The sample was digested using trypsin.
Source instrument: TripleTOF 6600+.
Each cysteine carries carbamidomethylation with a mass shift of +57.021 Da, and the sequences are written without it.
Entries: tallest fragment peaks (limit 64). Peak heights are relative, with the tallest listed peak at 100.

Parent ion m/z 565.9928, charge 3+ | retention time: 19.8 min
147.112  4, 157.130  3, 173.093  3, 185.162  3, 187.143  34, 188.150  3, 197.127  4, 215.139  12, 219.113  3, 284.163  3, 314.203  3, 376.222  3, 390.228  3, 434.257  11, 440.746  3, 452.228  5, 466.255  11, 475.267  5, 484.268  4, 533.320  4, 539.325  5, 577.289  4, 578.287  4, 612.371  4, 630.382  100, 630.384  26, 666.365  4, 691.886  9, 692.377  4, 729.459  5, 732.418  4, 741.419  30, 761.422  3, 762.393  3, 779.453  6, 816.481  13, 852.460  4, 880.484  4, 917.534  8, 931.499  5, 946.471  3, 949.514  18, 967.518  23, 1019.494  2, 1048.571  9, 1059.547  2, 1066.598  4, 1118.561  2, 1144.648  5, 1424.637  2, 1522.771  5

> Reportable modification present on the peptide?
No modification to report.

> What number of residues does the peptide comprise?
16 residues long.

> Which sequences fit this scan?
TLVTHNLTSVPVSLSK [0.99]

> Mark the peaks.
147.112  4 y1, 157.130  3 ?, 173.093  3 ?, 185.162  3 ?, 187.143  34 a2, 188.150  3 ?, 197.127  4 b2-H2O, 215.139  12 b2, 219.113  3 ?, 284.163  3 int(SVP), 314.203  3 b3, 376.222  3 ?, 390.228  3 b7 2+, 434.257  11 y4, 440.746  3 b8 2+, 452.228  5 int(VTHN), 466.255  11 ?, 475.267  5 b9-H2O 2+, 484.268  4 b9 2+, 533.320  4 y5, 539.325  5 ?, 577.289  4 ?, 578.287  4 ?, 612.371  4 y6-H2O, 630.382  100 y6, 630.384  26 ?, 666.365  4 b6, 691.886  9 y13 2+, 692.377  4 ?, 729.459  5 y7, 732.418  4 y14-H2O 2+, 741.419  30 y14 2+, 761.422  3 b7-H2O, 762.393  3 ?, 779.453  6 b7, 816.481  13 y8, 852.460  4 ?, 880.484  4 b8, 917.534  8 y9, 931.499  5 ?, 946.471  3 ?, 949.514  18 b9-H2O, 967.518  23 b9, 1019.494  2 ?, 1048.571  9 b10-H2O, 1059.547  2 ?, 1066.598  4 b10, 1118.561  2 ?, 1144.648  5 y11, 1424.637  2 ?, 1522.771  5 ?

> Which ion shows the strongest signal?
m/z 630.382 is y6: the last 6 residues (PVSLSK), charge 1+.

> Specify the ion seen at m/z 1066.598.
You are looking at b10 at m/z 1066.598, which corresponds to the first 10 residues (TLVTHNLTSV), charge 1+.

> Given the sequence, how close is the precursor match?
Calculation gives m/z 565.9928, hence an error of -0.1 ppm.

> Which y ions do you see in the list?
y1, y4, y5, y6, y7, y8, y9, y11, y13 and y14.